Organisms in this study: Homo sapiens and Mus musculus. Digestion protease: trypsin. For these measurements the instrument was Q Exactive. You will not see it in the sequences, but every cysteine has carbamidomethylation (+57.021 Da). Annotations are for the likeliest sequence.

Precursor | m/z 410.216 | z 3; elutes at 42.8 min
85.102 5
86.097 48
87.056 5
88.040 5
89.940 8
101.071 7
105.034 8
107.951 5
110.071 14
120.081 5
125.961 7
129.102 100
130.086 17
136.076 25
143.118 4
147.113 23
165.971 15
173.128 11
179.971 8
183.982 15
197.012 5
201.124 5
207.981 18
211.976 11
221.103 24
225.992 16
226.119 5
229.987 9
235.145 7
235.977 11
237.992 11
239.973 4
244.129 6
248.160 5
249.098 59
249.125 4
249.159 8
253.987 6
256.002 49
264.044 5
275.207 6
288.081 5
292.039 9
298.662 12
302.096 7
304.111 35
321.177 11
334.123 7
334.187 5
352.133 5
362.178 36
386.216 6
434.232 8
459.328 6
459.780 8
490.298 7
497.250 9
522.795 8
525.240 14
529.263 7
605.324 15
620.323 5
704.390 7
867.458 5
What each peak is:
- 86.097: Imm-L/I
- 87.056: Imm-N
- 88.040: Imm-D
- 101.071: Imm-Q
- 110.071: Imm-H
- 129.102: y1-H2O
- 130.086: y1-NH3
- 136.076: Imm-Y
- 147.113: y1
- 221.103: a2
- 248.160: y2
- 249.098: b2
- 334.187: a3
- 362.178: b3
- 434.232: y7++
- 490.298: y4
- 497.250: a4
- 525.240: b4
- 605.324: y5
- 704.390: y6
- 867.458: y7
Match: [Gln->pyro-Glu]-QHLYVDKNTK, 99%
Elemental formula: C55H85N15O17; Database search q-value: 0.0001; Taxon: Homo sapiens; Precursor neutral mass: 1227.626 Da; Residues the ladder does not order: Q1-H2, K7-N8